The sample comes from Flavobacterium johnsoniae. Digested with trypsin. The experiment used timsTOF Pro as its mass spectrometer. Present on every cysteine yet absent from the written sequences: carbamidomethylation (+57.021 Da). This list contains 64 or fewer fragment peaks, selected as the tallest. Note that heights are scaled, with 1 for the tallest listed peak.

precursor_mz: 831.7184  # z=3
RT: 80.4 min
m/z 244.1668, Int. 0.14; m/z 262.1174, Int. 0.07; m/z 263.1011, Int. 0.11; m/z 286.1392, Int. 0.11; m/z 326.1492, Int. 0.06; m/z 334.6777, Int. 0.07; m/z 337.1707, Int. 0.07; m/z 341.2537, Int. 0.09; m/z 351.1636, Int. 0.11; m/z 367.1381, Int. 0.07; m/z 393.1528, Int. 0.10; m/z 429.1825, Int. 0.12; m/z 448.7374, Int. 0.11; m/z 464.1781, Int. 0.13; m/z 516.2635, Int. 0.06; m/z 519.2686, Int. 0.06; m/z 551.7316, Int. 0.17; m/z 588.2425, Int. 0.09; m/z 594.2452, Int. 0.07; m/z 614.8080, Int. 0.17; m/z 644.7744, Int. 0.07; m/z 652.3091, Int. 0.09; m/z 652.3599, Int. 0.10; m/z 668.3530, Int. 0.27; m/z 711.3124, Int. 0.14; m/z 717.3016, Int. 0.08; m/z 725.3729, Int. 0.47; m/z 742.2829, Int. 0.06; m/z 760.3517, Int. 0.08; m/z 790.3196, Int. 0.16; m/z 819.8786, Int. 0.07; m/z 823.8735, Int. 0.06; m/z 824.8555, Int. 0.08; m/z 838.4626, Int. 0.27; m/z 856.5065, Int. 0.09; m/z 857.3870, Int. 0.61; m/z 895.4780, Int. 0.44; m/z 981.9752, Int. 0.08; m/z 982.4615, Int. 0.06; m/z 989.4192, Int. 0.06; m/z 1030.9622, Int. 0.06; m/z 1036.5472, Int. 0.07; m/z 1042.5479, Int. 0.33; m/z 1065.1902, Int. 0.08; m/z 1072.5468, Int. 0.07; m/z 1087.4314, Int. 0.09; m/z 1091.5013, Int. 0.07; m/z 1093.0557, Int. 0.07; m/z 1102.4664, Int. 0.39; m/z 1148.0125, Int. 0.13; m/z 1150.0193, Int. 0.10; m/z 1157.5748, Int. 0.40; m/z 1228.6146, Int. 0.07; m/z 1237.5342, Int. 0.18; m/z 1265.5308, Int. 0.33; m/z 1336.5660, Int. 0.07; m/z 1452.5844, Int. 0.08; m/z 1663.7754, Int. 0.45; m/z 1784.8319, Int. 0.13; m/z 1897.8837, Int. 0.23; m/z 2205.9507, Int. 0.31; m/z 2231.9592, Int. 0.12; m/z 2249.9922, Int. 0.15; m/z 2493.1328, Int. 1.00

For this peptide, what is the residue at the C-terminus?
Residue: lysine (K).

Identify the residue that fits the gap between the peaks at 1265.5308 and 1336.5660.
The spacing comes out at 71.0352. That corresponds to alanine (A), residue mass 71.0371.

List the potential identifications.
TPSFYNFMNYADFGLGTWHPK
Probability: 99%

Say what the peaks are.
2493.1328 = p+, 857.3870 = b7+, 725.3729 = y6+, 895.4780 = y8+, 1157.5748 = y10+, 1102.4664 = b9+, 1265.5308 = b10+, 1042.5479 = y9+, 838.4626 = y7+, 668.3530 = y5+, 1897.8837 = y16+, 1237.5342 = a10+, 614.8080 = y11++, 2249.9922 = b19+, 244.1668 = y2+, 1148.0125 = y19++, 464.1781 = NYAD internal, 2231.9592 = b19-H2O+, 286.1392 = b3+, 263.1011 = DF internal, 334.6777 = y5++, 1228.6146 = y11+, 1336.5660 = b11+, 262.1174 = NF internal, 1030.9622 = y17++

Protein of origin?
Phytoene dehydrogenase (BKM63_01665, A0A1J7BZ91), residues 198 to 218; the same sequence is also encoded elsewhere (other genes: 1).

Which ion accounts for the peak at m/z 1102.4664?
m/z 1102.4664 represents b9+, namely the first 9 residues (TPSFYNFMN), charge 1+.

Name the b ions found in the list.
b3, b7, b9, b10, b11 and b19.

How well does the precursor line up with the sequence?
The error is +3.0 ppm relative to the theoretical m/z of 831.7159.